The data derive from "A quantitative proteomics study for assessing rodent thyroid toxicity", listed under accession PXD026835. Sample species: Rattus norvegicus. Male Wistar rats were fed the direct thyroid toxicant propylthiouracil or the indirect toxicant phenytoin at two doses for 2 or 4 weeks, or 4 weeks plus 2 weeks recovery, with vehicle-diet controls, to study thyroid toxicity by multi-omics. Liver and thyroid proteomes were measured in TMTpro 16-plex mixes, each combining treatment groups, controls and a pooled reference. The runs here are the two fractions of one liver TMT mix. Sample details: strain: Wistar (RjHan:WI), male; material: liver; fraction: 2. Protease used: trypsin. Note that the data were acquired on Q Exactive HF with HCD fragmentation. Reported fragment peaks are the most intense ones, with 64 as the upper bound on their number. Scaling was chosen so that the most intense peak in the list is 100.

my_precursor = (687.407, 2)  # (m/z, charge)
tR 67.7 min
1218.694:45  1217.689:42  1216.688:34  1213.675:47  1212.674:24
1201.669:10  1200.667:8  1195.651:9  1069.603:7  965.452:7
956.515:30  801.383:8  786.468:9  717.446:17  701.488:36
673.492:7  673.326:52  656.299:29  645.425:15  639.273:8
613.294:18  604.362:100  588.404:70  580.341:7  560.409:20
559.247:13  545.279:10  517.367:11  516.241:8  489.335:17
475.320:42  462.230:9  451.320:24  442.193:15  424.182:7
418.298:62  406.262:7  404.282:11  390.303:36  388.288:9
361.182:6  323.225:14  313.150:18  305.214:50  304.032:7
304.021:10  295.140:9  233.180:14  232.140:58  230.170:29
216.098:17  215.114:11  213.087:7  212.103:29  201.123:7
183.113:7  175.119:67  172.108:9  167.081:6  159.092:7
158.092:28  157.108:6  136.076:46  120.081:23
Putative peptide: (+304.21)-LGIIPNTEGR
How sure: confident
Alternative assignments: none
Modifications: a TMTpro tag on the N-terminus
Share of listed intensity explained: 47%
Backbone bonds with an ion: 8 of 9
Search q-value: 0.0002
Stretches of unproven order: P5-N6
What each peak is:
y1 +R	175.119
y2 +G	232.140
y3 +E	361.182
y4 +T	462.230
y6 +PN	673.326
y9 +GII	956.515
b1 +(+304.21)-L	418.298
b2 +G	475.320
b3 +I	588.404
b4 +I	701.488
y1-18	157.108
y1-17	158.092
y2-17	215.114
y5-17	559.247
y6-17	656.299
a1	390.303
a3	560.409
a4	673.492
int. PNT-18	295.140
int. PNT	313.150
int. PNTE	442.193
cleaved tag	305.214